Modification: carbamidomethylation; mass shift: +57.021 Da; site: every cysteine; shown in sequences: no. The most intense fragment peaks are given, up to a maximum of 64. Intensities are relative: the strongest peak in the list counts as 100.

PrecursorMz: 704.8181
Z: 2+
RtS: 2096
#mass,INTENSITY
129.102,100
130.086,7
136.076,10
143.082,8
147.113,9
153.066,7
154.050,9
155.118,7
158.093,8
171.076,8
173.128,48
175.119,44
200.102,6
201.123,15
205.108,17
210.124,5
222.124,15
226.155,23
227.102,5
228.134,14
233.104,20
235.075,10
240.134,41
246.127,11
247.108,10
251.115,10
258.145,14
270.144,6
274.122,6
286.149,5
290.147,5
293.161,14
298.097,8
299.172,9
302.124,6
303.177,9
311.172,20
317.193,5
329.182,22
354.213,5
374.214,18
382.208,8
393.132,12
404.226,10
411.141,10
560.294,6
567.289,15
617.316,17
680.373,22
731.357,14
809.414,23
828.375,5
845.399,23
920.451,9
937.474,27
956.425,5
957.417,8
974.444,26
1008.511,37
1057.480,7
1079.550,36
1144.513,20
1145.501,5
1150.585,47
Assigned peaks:
175.119,y1
303.177,y2
374.214,y3
560.294,y4
617.316,y5
731.357,y6
845.399,y7
974.444,y8
201.123,b2
158.093,y1-NH3
286.149,y2-NH3
828.375,y7-NH3
956.425,y8-H2O
957.417,y8-NH3
1057.480,y9-CH4SO
1144.513,y10-CH4SO
270.144,b3-H2O
173.128,a2
Sequences that fit:
#1 SLSM(ox)ENNGWAQR (confidence 99%)
PTMs: oxidation on M4
Formula: C57H89N19O21S
Precursor mass error: +1.1 ppm
Cleavages seen: 9 of 11
Residues the ladder does not order: S1-L2, S3-M4

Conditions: For digestion, trypsin was used. Analysis was carried out on Q Exactive.